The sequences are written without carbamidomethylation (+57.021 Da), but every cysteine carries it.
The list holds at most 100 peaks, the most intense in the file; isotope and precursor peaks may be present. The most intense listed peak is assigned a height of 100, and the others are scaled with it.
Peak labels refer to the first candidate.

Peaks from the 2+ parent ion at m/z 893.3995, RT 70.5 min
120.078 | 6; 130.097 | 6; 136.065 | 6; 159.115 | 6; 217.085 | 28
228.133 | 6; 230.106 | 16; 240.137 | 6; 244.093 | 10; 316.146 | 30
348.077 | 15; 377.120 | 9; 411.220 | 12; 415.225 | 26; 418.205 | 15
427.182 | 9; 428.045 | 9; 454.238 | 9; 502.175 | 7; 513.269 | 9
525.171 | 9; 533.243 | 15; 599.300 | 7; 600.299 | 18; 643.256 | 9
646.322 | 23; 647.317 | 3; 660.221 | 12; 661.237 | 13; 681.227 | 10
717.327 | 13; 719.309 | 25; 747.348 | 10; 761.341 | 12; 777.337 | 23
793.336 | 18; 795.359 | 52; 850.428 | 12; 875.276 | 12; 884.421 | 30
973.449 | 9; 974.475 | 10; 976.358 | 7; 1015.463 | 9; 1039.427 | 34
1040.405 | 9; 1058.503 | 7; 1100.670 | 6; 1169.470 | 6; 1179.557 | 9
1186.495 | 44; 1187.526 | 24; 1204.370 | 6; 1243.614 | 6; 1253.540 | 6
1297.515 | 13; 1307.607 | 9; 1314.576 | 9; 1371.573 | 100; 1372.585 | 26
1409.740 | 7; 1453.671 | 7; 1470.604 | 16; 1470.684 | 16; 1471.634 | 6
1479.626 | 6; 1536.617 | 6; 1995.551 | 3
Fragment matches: 646.32 = y5, 761.34 = y6, 1039.43 = y8, 1186.50 = y9, 1314.58 = y10, 1371.57 = y11, 217.09 = b2, 316.15 = b3, 415.23 = b4, 600.30 = b6, 1169.47 = y9-NH3, 1297.52 = y10-NH3, 454.24 = b5-H2O, 120.08 = Imm-F, 1372.59 = y11+i
Possible peptides: {"SEVVGQFYDDLRNED": "secure, 99%"}
PTMs: none | Formula: C76H112N20O30 | Calculated monoisotopic mass: 1784.7853 Da | Error: -0.5 ppm | Bonds covered: 8 of 14 | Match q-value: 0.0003 | Observed mass: 1784.784 Da | Order not shown by the fragments: S1-E2, Y8-D9, L11-D15

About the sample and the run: Recorded for this sample: organism: Physcomitrella patens. Proteins were proteolysed with trypsin. Instrument: TripleTOF 5600.